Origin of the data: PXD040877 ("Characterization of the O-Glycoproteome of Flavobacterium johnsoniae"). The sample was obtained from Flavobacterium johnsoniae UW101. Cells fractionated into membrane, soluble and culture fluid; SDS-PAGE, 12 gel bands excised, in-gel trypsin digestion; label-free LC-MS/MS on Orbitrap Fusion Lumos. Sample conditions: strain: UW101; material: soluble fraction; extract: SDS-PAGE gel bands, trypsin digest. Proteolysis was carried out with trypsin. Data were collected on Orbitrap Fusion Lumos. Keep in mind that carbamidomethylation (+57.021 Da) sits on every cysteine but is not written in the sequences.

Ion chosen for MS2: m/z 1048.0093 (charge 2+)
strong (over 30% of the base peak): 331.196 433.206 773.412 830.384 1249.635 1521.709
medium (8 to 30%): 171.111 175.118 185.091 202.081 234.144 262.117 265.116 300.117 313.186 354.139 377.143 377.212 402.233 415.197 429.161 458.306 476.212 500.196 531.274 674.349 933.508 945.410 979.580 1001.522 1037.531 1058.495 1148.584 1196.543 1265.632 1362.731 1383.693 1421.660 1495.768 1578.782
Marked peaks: 331.196: y3; 830.384: y8; 433.206: b3; 402.233: y4; 234.144: y2; 171.111: b1; 1037.531: b8; 531.274: y5; 1058.495: y10; 500.196: internal PSDEA; 945.410: y9; 1265.632: b10; 300.117: internal DPS; 185.091: internal PS; 429.161: internal PSDE; 674.349: b5; 1421.660: y13; 313.186: y3-18; 415.197: b3-18; 265.116: internal TY
Match: [+42.0106]-KFDIQTYVLDPSDEAPSK
Confidence: very likely
Also possible: n/a
Elemental formula: C94H143N21O33
Monoisotopic mass: 2094.0157 Da
Bond coverage: 10 of 17
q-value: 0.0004
Species: Flavobacterium johnsoniae